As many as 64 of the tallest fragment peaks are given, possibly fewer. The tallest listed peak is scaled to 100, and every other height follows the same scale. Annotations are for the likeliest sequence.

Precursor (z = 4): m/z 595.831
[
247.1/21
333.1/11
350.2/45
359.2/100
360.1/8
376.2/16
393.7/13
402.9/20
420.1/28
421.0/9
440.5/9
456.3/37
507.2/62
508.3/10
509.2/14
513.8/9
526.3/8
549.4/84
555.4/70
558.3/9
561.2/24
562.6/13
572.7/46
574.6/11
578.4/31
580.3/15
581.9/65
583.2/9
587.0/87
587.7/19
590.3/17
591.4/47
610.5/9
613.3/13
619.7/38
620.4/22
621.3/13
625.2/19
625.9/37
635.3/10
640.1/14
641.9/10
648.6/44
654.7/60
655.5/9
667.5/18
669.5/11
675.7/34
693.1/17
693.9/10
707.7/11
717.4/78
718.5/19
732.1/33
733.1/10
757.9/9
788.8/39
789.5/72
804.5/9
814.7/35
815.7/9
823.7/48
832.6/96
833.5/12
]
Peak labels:
* 832.6 = y(16)^2 or b(13)^2
* 717.4 = y(7) or b(4)
* 507.2 = y(5)
* 591.4 = precursor-H2O^4
* 788.8 = b(12)^2
* 675.7 = b(10)^2
* 732.1 = b(11)^2
* 420.1 = y(4)
* 620.4 = y(6) or b(3)
* 590.3 = b(8)^2
* 640.1 = b(9)^2
* 508.3 = y(5) isotope
* 421.0 = y(4) isotope
* 804.5 = y(8)
Proposed peptide: (tmt)-DFQPVLHLVALNSPLSGGMR
Est. probability: 0.99
Not ruled out: -
PTMs: a TMT 6/10/11-plex tag on the N-terminus | Chemical formula: C104[13C]4H175N28[15N]O29S | Intensity explained: 27% | Cleavages seen: 7 of 19

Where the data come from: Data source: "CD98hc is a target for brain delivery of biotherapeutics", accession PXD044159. Organism: Homo sapiens. Digestion was done with trypsin. The instrument in this experiment was Orbitrap Fusion; ions were fragmented by CID. Fragment tolerance: 0.5 m/z.